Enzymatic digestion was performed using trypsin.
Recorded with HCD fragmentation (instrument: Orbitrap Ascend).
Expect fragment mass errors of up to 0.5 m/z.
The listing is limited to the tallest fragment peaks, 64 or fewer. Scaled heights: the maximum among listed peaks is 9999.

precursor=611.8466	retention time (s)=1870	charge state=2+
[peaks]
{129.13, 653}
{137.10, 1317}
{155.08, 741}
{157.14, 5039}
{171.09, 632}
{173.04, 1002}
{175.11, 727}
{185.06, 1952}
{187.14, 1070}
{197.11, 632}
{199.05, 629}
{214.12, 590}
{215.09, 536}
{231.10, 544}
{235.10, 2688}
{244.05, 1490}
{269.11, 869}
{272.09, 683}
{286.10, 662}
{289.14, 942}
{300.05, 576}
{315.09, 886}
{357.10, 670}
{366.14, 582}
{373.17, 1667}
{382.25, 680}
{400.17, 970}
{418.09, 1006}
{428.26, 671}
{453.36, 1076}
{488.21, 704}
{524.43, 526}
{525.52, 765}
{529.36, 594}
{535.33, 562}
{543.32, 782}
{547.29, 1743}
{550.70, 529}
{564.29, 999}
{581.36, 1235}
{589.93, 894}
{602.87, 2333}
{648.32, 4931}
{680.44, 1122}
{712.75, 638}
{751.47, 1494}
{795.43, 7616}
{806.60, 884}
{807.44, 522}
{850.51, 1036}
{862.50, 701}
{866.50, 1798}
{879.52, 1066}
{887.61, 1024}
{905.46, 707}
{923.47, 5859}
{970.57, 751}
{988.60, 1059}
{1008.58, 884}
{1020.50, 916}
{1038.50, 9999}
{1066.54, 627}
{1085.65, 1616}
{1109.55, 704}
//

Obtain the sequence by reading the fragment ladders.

The uncharged mass of the precursor at m/z 611.8466 (2+) is 1221.679 Da.

Here is the y series, read from the C-terminus and starting from water plus a proton (19.018):
y 155.08: +136.06 = residues left unassigned
y 269.11: +114.03 = N
y 382.25: +113.14 = L/I
y 453.36: +71.11 = A
y 581.36: +128.00 = K/Q
y 680.44: +99.08 = V
y 751.47: +71.03 = A
y 879.52: +128.05 = K/Q
y 1008.58: +129.06 = E
y 1109.55: +100.97 = T
From the final y ion to the whole peptide (MH+): 113.14 = L/I

Putting the steps together: LTE(K/Q)AV(K/Q)ALN[gap 136.06]. This is not a full sequence. L stands for leucine or isoleucine, which have the same mass.

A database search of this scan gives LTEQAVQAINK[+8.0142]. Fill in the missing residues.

K[+8.0142] weighs 136.109, for the gap of 136.06.
Peptide mass: 1221.681 Da (calculated).

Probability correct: 99%
Fragment annotation: 155.08 -> y1; 269.11 -> y2; 382.25 -> y3; 453.36 -> y4; 581.36 -> y5; 680.44 -> y6; 751.47 -> y7; 879.52 -> y8; 1008.58 -> y9; 1109.55 -> y10; 543.32 -> b5; 137.10 -> y1-H2O; 564.29 -> y5-NH3; 862.50 -> y8-NH3; 197.11 -> b2-H2O; 187.14 -> a2; 602.87 -> prec-H2O^2+